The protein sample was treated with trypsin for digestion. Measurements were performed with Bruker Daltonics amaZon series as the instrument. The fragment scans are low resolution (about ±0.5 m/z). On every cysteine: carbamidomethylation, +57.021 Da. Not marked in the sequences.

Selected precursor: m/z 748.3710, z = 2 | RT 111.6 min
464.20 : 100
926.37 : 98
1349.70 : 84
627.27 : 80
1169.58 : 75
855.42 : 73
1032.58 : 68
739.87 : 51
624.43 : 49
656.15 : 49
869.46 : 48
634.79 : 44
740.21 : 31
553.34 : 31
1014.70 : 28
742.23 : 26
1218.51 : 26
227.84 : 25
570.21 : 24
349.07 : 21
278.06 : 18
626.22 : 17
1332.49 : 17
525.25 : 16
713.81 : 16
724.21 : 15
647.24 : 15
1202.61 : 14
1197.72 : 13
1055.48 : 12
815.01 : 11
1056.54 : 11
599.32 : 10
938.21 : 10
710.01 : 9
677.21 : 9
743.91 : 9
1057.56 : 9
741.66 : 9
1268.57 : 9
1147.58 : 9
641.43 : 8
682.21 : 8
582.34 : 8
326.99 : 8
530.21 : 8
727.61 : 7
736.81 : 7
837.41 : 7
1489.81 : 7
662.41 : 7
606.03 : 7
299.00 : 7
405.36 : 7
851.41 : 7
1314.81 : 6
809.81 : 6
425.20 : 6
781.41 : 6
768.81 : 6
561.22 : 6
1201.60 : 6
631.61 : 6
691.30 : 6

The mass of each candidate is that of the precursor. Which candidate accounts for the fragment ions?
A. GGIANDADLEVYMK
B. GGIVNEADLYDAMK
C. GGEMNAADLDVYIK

B
Matched b and y fragment ions: 12 for A, 21 for B and 5 for C.

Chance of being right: 0.99
What each peak is:
- y4, 464.20
- y8, 926.37
- b13, 1349.70
- y5, 627.27
- y10, 1169.58
- y7, 855.42
- b10, 1032.58
- b9, 869.46
- y11++, 634.79
- y6, 740.21
- b6-NH3, 553.34
- b12, 1218.51
- b3, 227.84
- b6, 570.21
- y3, 349.07
- y2, 278.06
- b13-NH3, 1332.49
- y9, 1055.48
- y11, 1268.57
- b11, 1147.58
- b7, 641.43
- b4, 326.99
- y7-H2O, 837.41
- a4, 299.00
- b9-H2O, 851.41
- b12-NH3, 1201.60
- y12++, 691.30